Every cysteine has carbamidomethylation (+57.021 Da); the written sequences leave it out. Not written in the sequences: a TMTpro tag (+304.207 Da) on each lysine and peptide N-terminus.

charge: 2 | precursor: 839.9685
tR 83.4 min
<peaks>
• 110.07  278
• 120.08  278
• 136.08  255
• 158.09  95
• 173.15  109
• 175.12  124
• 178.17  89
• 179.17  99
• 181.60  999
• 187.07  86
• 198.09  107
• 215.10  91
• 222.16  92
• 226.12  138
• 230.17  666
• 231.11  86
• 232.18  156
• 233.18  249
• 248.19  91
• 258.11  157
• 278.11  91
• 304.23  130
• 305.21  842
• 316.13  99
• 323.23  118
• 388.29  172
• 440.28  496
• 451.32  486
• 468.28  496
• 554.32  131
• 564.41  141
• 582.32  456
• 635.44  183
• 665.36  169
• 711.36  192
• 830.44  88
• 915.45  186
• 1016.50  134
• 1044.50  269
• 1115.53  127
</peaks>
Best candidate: YNT[Formyl]FGEALK (prob. 85%); another sequence or form (prob. 15%)
Modifications: formylation on T3; Bond coverage: 7 of 8; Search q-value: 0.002; Protein match: Carbonic anhydrase 3 (Ca3, P16015); Measured neutral mass: 1677.922 Da; Residues the ladder does not order: F4-G5
Identified fragments: y1 = 451.32, y2 = 564.41, y3 = 635.44, b1 = 468.28, b2 = 582.32, b3 = 711.36, b5 = 915.45, b6 = 1044.50, b7 = 1115.53, a1 = 440.28, a2 = 554.32, a6 = 1016.50, int(GEA) = 258.11, Imm-F = 120.08, Imm-Y = 136.08, whole tag = 305.21

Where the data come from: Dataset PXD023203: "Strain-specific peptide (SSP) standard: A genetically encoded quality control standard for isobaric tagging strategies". The biological source of the sample is Mus musculus. Protease: trypsin. MS/MS on Orbitrap Eclipse, fragmentation by HCD.